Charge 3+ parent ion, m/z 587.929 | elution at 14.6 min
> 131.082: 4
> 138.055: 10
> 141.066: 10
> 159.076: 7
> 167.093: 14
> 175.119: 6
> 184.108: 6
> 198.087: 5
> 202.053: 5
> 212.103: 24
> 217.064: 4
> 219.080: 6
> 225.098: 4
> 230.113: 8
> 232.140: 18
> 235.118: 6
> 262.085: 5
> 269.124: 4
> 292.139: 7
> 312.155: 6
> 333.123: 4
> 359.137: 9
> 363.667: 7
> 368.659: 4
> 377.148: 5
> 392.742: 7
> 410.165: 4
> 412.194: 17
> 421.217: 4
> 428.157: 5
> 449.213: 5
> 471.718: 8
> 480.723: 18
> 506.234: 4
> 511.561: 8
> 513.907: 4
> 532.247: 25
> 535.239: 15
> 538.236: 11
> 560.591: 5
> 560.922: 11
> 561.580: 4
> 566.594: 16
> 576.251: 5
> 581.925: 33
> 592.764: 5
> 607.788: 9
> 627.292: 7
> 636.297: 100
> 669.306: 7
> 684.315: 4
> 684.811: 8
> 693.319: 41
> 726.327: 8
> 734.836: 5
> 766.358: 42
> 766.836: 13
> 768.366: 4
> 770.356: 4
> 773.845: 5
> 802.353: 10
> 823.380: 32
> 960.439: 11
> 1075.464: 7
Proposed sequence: GTAM[Oxidation]NPVDHPH[Carbamidomethyl]GGGEGR, 65%; else GTAM[Oxidation]NPVDHPHGGGE[Carbamidomethyl]GR, 5%; else another sequence or form, 30%
The peaks do not settle the modification site.
Precursor neutral mass: 1760.765 Da
Identified fragments for the leading candidate:
a2: 131.08
b2-H2O: 141.07
b2: 159.08
y1: 175.12
b3-H2O: 212.10
internal-AM[Oxidation]: 219.08
b3: 230.11
y2: 232.14
internal-HP: 235.12
internal-M[Oxidation]N: 262.09
internal-PH[Carbamidomethyl]: 292.14
internal-PVD: 312.16
internal-AM[Oxidation]N: 333.12
b4-H2O: 359.14
y7++: 363.67
b4: 377.15
y8++: 412.19
internal-PVDH: 449.21
y9-H2O++: 471.72
y9++: 480.72
y14+++: 511.56
y6: 532.25
y15+++: 535.24
y10++: 538.24
parent-CH4SO+++: 566.59
parent-H2O+++: 581.93
y12-H2O++: 627.29
y12++: 636.30
b7-H2O: 669.31
y13-H2O++: 684.32
y13-NH3++: 684.81
y13++: 693.32
y7: 726.33
y14-CH4SO++: 734.84
y14++: 766.84
y8: 823.38
y9: 960.44
y10: 1075.46

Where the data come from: The proteins underwent trypsin digestion. Fragment ions were generated by HCD.